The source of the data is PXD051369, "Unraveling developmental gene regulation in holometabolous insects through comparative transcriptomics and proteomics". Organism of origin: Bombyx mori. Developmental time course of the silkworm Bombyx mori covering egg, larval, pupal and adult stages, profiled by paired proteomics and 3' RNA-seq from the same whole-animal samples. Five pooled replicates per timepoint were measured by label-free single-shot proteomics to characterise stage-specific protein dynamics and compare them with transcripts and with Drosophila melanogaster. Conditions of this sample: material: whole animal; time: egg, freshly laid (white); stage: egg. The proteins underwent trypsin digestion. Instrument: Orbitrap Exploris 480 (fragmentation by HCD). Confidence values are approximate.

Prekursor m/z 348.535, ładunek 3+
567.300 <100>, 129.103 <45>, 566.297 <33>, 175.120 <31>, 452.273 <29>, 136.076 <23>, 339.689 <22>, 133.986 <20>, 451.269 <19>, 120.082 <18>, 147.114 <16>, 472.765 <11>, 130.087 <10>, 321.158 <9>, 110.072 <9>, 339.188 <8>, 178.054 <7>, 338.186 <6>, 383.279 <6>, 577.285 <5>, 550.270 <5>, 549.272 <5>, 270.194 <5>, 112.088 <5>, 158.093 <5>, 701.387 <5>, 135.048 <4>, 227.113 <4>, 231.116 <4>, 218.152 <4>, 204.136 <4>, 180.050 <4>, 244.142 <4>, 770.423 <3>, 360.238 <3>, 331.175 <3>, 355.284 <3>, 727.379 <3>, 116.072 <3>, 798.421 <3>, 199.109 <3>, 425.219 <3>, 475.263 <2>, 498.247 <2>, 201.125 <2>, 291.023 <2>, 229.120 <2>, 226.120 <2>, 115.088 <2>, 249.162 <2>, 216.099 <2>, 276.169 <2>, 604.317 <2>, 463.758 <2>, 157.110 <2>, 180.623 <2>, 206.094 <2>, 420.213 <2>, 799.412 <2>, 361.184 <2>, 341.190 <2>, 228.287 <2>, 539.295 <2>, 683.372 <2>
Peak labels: 112.088: immonium R-NH3; 129.103: y1-H2O; 130.087: y1-NH3; 147.114: y1; 201.125: y2-NH3; 218.152: y2; 463.758: y9-H2O++; 472.765: y9++; 683.372: y7-H2O; 701.387: y7
Hits:
1) VSRPPTSTAK 0.90
Elemental formula: C44H78N14O15 | Intensity explained: 18% | Backbone bonds with an ion: 4 of 9 | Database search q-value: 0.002 | Observed mass: 1042.583 Da